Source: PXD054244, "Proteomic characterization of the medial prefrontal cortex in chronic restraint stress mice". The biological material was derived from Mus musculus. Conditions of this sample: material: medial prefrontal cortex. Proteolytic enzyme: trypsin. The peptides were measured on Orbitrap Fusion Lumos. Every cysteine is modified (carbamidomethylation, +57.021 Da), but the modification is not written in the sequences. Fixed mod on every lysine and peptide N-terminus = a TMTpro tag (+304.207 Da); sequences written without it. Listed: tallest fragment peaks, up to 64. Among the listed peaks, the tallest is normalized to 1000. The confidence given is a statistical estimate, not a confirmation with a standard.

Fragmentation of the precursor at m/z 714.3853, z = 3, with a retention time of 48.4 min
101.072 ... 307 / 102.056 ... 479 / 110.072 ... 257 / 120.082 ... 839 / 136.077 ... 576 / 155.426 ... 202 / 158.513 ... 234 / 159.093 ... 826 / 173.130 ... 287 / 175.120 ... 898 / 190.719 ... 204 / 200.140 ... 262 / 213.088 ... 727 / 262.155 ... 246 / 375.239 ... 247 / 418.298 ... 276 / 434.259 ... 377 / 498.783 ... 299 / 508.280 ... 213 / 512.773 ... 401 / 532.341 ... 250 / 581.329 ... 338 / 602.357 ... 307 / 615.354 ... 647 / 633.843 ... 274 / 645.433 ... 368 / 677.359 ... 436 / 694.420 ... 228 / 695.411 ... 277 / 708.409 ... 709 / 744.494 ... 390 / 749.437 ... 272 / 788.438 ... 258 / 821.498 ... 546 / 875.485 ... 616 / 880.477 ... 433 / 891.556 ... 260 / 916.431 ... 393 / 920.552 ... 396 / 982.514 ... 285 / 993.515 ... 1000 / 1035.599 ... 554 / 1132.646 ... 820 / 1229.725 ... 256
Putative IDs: {"RFSAEELESWNLLSR": 0.99}
Modifications: only the fixed ones
Chemical formula: C89[13C]7H150N24[15N]2O29
Calculated mass: 2140.1238 Da
Precursor mass error: +4.8 ppm
Bond coverage: 8 of 14
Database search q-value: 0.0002
Source protein: Glycerol-3-phosphate acyltransferase 4 (Gpat4, Q8K2C8)
Position in protein: 134-148
Protein's organism: Mus musculus
Neutral mass: 2140.134 Da
Peak labels: {"y1": 175.120, "imm F": 120.082, "imm W": 159.093, "y7": 875.485, "imm E": 102.056, "b9^2": 677.359, "b6^2": 512.773, "y5": 602.357, "b3": 695.411, "b8^2": 633.843, "b4-NH3": 749.437, "y6": 788.438, "y3": 375.239, "y2": 262.155}